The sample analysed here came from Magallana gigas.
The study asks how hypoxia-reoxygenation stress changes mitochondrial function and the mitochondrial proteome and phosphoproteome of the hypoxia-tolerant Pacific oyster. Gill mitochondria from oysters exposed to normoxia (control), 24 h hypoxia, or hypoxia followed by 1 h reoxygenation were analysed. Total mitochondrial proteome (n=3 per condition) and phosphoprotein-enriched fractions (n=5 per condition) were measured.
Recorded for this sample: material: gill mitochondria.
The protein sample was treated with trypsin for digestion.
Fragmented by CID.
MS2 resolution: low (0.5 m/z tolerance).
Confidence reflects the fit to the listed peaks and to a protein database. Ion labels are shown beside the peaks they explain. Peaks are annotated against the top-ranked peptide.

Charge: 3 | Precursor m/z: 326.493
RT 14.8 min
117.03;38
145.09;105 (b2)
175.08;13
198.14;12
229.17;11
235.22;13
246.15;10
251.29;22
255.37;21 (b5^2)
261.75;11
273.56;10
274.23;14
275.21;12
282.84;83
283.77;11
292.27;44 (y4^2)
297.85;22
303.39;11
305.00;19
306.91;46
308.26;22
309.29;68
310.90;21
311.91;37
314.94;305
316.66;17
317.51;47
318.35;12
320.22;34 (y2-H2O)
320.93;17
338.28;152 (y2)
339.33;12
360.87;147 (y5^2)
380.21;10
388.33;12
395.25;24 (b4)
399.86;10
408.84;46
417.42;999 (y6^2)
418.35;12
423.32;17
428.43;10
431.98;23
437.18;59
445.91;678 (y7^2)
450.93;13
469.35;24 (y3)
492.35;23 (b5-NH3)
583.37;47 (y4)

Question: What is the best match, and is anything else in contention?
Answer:
- SGIHNMYR (prob. 99%)

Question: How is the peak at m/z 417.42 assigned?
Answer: The peak at m/z 417.42 is the ion y6^2, which here means the last 6 residues (IHNMYR), charge 2+.